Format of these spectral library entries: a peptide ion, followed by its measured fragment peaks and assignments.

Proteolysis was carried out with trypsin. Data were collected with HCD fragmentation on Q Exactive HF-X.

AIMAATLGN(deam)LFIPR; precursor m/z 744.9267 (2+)
104.055 154 M immonium
110.073 59
120.083 64 F immonium
129.104 75
133.088 36
147.115 55
157.136 373 a2
175.093 57 int MA-CO
175.120 74 y1
183.152 48 int IP-CO
185.131 380 b2
203.088 120 int MA
205.100 36
211.147 43 int IP
215.142 38 int TL
226.121 32
242.154 56
255.148 64 y2-NH3
268.169 38
271.151 142
272.175 699 y2
274.126 163 int MAA
300.913 39
300.955 63
316.173 352 b3
317.171 66
327.208 55
339.209 40
342.189 38
344.169 38
345.163 158
357.171 113
359.216 61 a4
375.177 54 int MAAT
385.263 150 y3
387.212 230 b4
397.216 65
399.213 44
428.202 35
430.254 46 a5
446.213 47
458.249 87 b5
470.250 106
511.268 51
531.306 32 a6
532.331 160 y4
541.285 159 b6-H2O
559.299 98 b6
583.334 83
627.364 32
643.861 56 y12-H2O(2+)
645.417 482 y5
654.373 72 b7-H2O
760.445 235 y6
792.397 104
817.468 999 y7
930.554 365 y8
1018.949 34
1019.464 46
1031.603 528 y9
1084.629 50 y10-H2O
1102.638 375 y10
1173.678 209 y11
1304.723 115 y12
Probability: 99%

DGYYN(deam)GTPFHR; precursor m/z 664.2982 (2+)
110.073 37 H immonium
116.072 32
120.083 26 F immonium
129.104 80
130.088 23
136.077 999 Y immonium
143.120 40
147.115 58
171.115 42
173.058 23 b2
175.121 116 y1
186.126 22
193.099 21
201.126 14
204.137 15
218.153 16
228.137 17
235.147 52
263.142 14
278.656 14
289.159 18
291.101 30
299.144 42
300.944 26
308.127 34 a3
312.182 35 y2
327.206 23
334.180 58
336.123 225 b3
338.184 23
344.148 14
357.690 14 y6(2+)
363.191 14
415.208 35 y7(2+)
419.160 13
435.281 54
459.250 15 y3
487.737 28 y8-H2O(2+)
496.739 76 y8(2+)
550.302 53
550.798 62
556.306 180 y4
578.270 18 y9(2+)
625.309 20
646.317 30
647.307 16
654.838 32
655.324 41
657.356 47 y5
693.328 18
714.377 172 y6
763.399 20
780.363 27
811.394 41 y7-H2O
829.406 352 y7
864.427 19
894.407 94
908.409 13
930.393 15
963.523 18
974.455 17 y8-H2O
992.470 204 y8
1156.547 35
1157.532 15
Probability: 99%

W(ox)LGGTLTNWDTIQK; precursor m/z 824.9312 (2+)
110.073 126
120.083 95
129.104 341 y1-H2O
130.067 60
130.088 108 y1-NH3
133.088 287
136.077 96
147.115 194 y1
155.072 62
157.078 130
159.094 102 W immonium
173.131 68
175.089 194 a1
177.115 105
185.073 200
185.167 65
200.142 142
213.163 86
215.142 103 int TL
217.140 67
226.121 151
228.138 205 int LGG
243.153 250
245.135 77
257.165 109 y2-H2O
258.147 197 y2-NH3
269.128 70
270.163 495
275.175 181 y2
288.174 999 a2
298.159 310 b2-H2O
300.954 66
301.191 82
316.170 281 b2
331.180 58
341.222 57
355.180 58 b3-H2O
388.259 93 y3
412.202 70 b4-H2O
447.224 62
489.311 199 y4
495.244 80
513.254 84 b5-H2O
604.339 116 y5
612.351 65
626.338 70 b6-H2O
790.422 112 y6
796.468 61
806.916 100
807.422 118
815.926 487 precursor-H2O(2+)
856.928 61
904.463 134 y7
977.986 74
1005.513 240 y8
1094.079 95
1118.601 135 y9
1219.644 71 y10
1243.600 64 b11-H2O
1276.665 72 y11
1315.665 63 y12-H2O
1316.671 90 y12-NH3
1333.692 665 y12
1446.770 61 y13
Probability: 90%

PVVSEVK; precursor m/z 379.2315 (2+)
102.057 12 E immonium
120.083 53
129.104 224 y1-H2O
130.088 158 y1-NH3
147.115 292 y1
157.136 20
169.103 22
169.136 999 a2
171.151 16 int VV-CO
187.110 28 int VS
197.131 460 b2
199.147 24 int VV
203.120 19
215.085 18
217.085 44 int SE
228.174 37 y2-H2O
243.079 24
246.184 401 y2
267.120 31
286.179 12 int VVS
294.185 50
296.129 15
296.201 105 b3
298.144 102 int VSE-H2O
300.958 10
311.178 12
316.155 177 int VSE
328.167 15
333.145 23
347.704 93
357.217 37 y3-H2O
365.222 25 b4-H2O
375.229 31 y3
383.235 36 b4
387.229 49
395.197 39
397.214 41
401.224 15
407.270 10
413.208 21
415.224 117 int VVSE
444.250 10 y4-H2O
462.262 233 y4
464.293 40
484.284 35 a5
486.298 16
494.267 62 b5-H2O
496.283 11
512.279 81 b5
514.293 19
543.320 33 y5-H2O
548.296 11
561.332 820 y5
571.320 12
611.361 22
621.348 38
660.401 443 y6
Probability: 99%